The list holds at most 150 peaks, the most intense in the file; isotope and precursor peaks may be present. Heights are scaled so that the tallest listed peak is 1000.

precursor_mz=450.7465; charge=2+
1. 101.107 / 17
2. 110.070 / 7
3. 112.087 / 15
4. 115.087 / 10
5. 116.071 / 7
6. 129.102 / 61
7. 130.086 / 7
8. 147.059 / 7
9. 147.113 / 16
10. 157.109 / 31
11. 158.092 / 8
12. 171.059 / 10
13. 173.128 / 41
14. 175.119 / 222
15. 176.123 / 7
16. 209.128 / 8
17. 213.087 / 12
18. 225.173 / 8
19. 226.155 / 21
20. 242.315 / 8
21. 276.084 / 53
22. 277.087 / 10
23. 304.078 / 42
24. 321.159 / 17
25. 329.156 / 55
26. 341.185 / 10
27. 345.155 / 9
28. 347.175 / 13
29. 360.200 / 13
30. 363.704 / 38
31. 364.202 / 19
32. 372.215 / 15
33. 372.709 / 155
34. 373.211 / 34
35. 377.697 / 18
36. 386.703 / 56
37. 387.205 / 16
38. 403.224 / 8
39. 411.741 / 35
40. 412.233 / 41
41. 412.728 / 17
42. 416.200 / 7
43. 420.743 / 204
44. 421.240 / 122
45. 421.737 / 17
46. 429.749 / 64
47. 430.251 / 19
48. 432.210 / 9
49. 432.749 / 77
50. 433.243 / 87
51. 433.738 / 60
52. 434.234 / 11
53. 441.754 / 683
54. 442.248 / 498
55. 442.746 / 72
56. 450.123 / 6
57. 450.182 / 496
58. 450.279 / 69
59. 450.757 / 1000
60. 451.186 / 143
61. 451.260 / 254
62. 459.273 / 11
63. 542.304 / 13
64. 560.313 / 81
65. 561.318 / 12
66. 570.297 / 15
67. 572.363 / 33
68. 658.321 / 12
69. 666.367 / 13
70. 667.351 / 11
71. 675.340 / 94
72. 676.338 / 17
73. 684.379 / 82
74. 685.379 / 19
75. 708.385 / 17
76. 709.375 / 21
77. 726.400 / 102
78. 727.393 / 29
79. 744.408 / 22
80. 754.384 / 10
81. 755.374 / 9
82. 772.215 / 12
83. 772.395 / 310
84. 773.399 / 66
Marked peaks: 101.107 -> a1; 112.087 -> immonium R-NH3; 157.109 -> y1-H2O; 158.092 -> y1-NH3; 175.119 -> y1; 176.123 -> y1 isotope; 209.128 -> b2-NH3; 226.155 -> b2; 341.185 -> b3; 360.200 -> y3; 377.697 -> y7-H2O++; 386.703 -> y7++; 387.205 -> y7++ isotope; 442.248 -> y4-NH3; 459.273 -> y4; 542.304 -> y5-H2O; 560.313 -> y5; 561.318 -> y5 isotope; 658.321 -> y6-NH3; 675.340 -> y6; 676.338 -> y6 isotope; 754.384 -> y7-H2O; 755.374 -> y7-NH3; 772.395 -> y7; 773.399 -> y7 isotope
Rank 1: KPDTVANR (confidence 90%)
Modifications: none; Molecular formula: C37H65N13O13; Monoisotopic mass: 899.4825 Da; Share of listed intensity explained: 26%; Bonds covered: 6 of 7; Precursor neutral mass: 899.478 Da; Order taken from the database: A6-N7
Likely also present: RGDGALRR (2+), giving 329.156 -> b3; 570.297 -> b6; 572.363 -> y5; 726.400 -> b7; 744.408 -> y7

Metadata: The biological material was derived from Akkermansia muciniphila ATCC BAA-835. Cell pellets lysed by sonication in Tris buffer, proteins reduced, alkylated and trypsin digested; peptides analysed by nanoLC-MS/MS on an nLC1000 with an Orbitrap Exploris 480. The sample: strain: MucT (ATCC BAA-835); material: cells; medium: basal medium; treatment: vehicle control; time: 21 h. The proteins underwent trypsin digestion. Spectra were acquired by HCD fragmentation; the instrument was Orbitrap Exploris 480.